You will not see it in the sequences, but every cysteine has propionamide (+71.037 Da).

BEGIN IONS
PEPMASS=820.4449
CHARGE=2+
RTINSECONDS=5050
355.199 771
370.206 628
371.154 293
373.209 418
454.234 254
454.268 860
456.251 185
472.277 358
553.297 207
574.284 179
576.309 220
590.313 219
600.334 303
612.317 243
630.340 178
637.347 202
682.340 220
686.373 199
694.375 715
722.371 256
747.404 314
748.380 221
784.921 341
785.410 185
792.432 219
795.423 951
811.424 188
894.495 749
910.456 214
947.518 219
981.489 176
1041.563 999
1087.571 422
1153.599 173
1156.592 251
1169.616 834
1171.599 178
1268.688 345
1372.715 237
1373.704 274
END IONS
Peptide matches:
1. APVGEVENYVIVLTH, probability 99%
Mods: none; Intensity explained: 26%; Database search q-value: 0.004; Source protein: Tenascin-R (TNR, Q92752); Position in protein: 975-989; Organism: Homo sapiens; Precursor neutral mass: 1638.875 Da; Termini: one end was not made by the enzyme
Fragment annotation: 370.21 y3+ | 454.23 b5+ | 553.30 b6+ | 682.34 b7+ | 784.92 y14++ | 811.42 prec-H2O++ | 1087.57 y9+ | 1153.60 b11-H2O+ | 1169.62 y10-NH3+ | 1171.60 b11+ | 1372.72 y12+

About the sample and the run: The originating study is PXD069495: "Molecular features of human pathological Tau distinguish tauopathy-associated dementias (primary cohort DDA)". organism=Homo sapiens. The sample: material: cerebral cortex; clinical group: chronic traumatic encephalopathy; extract: sarkosyl-insoluble fraction. For digestion, trypsin was used. Acquired on timsTOF Pro.